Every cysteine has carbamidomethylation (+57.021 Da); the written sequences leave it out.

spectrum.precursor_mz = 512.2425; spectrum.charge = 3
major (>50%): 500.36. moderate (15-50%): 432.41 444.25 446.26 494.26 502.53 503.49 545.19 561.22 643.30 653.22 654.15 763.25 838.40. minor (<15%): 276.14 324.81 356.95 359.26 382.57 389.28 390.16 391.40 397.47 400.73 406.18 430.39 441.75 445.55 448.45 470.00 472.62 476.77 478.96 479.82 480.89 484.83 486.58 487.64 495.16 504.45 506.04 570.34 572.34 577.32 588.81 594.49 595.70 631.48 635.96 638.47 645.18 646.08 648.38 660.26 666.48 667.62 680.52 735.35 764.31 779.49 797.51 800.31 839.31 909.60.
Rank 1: DETHGIFSSDSIAR (almost certain, 99%)
Modified residues: none | Calculated mass: 1533.7059 Da | Mass error: -0.2 ppm | Intensity explained: 23% | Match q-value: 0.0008
Peak identities: y_6²⁺ 324.81, y_3 359.26, b_7²⁺ 400.73, y_8²⁺ 441.75, b_8²⁺ 444.25, y_4 446.26, b_9²⁺ 487.64, b_10²⁺ 545.19, y_5 561.22, b_11²⁺ 588.81, b_12²⁺ 645.18, y_6 648.38, b_6 653.22, y_7 735.35, b_7 800.31

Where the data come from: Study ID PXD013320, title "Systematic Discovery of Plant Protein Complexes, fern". The sample was sourced from Ceratopteris richardii. Conditions of this sample: run type: fraction series; material: frond extract; extract: native extract, size exclusion chromatography. Protease for the digest: trypsin. The peptides were measured on Orbitrap Fusion. Fragment masses are of low resolution, good to about 0.5 m/z.